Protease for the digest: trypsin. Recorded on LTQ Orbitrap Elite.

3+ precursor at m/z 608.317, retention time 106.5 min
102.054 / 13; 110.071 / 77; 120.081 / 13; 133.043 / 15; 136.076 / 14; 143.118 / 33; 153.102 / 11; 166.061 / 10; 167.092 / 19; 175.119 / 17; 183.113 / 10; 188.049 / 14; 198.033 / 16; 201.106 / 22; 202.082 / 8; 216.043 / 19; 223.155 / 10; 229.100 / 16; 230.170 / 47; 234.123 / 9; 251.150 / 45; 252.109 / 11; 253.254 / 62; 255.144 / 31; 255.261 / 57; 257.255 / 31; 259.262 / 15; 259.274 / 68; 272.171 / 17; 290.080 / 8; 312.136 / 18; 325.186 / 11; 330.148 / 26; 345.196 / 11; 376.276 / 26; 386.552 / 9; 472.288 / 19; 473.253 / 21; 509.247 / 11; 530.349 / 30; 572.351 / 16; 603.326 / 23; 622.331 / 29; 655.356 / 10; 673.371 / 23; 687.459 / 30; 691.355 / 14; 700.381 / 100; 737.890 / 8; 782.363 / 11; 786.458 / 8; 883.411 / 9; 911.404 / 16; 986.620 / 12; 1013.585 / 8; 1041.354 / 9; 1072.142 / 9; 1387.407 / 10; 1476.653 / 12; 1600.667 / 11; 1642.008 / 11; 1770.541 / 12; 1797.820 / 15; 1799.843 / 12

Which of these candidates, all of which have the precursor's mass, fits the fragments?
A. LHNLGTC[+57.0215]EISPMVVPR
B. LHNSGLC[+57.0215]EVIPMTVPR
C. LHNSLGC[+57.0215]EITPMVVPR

LHNSGLC[+57.0215]EVIPMTVPR, candidate B.

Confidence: confident, 99%
Peak annotations:
- 700.381: y6+
- 110.071: Imm-H
- 251.150: b2+
- 255.144: y2-NH3+
- 622.331: b6+
- 330.148: internal PMT
- 603.326: y5+
- 472.288: y4+
- 312.136: internal PMT-H2O
- 272.171: y2+
- 175.119: y1+
- 911.404: b8+
- 133.043: Imm-C(cam)
- 102.054: Imm-E
- 782.363: b7+
- 509.247: b5+
- 223.155: a2+
- 883.411: a8+